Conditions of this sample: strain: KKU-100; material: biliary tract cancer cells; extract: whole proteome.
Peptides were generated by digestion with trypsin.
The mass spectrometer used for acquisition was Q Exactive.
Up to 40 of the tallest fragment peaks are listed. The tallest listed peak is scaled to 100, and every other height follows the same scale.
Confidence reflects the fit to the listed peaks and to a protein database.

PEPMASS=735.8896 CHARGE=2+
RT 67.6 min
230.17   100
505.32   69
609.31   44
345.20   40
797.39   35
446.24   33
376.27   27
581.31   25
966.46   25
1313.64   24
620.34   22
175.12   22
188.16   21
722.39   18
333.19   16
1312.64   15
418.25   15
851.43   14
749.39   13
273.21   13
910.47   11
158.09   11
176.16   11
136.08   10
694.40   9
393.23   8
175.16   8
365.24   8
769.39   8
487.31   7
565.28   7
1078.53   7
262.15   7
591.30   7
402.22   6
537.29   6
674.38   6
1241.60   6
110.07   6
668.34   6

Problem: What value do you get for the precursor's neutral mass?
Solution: The neutral mass is 1469.765 Da, from (m/z − 1.00728) × 2.

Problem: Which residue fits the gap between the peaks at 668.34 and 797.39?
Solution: It works out to 129.05, which fits glutamate (E) (residue mass 129.04).

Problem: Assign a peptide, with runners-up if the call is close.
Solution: [TMT6plex]-YSSTEIVEGTR
Probability correct: 90%

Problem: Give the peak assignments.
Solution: 136.08 immonium Y, 158.09 y1-17, 175.12 y1, 230.17 whole tag, 333.19 y3, 365.24 a1, 393.23 b1, 402.22 y7^2, 668.34 b4, 674.38 y6, 769.39 a5, 797.39 b5, 910.47 b6, 1078.53 y10

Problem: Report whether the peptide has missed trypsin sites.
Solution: No site was missed.

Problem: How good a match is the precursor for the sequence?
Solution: The m/z calculates to 735.8855, so the error is +5.6 ppm.

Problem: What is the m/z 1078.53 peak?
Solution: That's y10 at m/z 1078.53, in other words the last 10 residues (SSTEIVEGTR), charge 1+.